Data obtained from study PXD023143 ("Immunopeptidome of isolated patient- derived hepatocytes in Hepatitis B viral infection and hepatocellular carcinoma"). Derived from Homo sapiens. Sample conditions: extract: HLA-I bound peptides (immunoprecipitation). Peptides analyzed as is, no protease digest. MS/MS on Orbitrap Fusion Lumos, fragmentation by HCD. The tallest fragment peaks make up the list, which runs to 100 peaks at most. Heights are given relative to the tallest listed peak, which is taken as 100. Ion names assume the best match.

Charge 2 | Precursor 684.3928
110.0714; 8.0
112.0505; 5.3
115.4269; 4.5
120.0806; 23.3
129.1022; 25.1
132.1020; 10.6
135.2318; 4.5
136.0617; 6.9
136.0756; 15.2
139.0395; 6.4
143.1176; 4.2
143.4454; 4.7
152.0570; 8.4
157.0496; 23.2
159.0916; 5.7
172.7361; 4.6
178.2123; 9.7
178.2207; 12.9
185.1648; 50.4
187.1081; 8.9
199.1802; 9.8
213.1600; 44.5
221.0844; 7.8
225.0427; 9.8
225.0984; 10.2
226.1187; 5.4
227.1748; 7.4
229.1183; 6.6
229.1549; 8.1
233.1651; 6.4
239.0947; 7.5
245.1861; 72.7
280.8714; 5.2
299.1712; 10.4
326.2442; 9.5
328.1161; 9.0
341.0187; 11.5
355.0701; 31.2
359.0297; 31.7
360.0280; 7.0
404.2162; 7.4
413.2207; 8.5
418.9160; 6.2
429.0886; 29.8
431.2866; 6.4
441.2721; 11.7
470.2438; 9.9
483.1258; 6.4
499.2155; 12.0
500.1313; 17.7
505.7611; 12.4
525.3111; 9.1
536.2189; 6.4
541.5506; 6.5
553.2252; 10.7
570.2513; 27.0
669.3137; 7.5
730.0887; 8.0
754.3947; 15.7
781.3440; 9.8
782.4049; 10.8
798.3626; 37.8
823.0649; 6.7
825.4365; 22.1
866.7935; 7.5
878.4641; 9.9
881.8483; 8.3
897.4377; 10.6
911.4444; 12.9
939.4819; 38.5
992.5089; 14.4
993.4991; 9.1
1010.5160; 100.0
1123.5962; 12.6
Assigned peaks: y1 +L at 132.1020, y2 +L at 245.1861, b2 +VI at 213.1600, b3 +L at 326.2442, b4 +D at 441.2721, b7 +PDT at 754.3947, b8 +A at 825.4365, b9 +N at 939.4819, b10 +A at 1010.5160, b11 +I at 1123.5962, y2-H2O at 227.1748, b10-H2O at 992.5089, a2 at 185.1648, int(NAI) at 299.1712, int(DPD) at 328.1161, int(PDTAN) at 499.2155, int(PDTANA) at 570.2513
ID: VILDPDTANAILL - high
PTMs: none; Calculated monoisotopic mass: 1366.7708 Da; Error: +0.2 ppm; Intensity explained: 43%; Bond coverage: 9 of 12; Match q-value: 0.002; From protein: Butyrophilin subfamily 3 member A3 (BTN3A3, O00478); Protein positions: 342-354; Order not shown by the fragments: V1-I2, P5-T7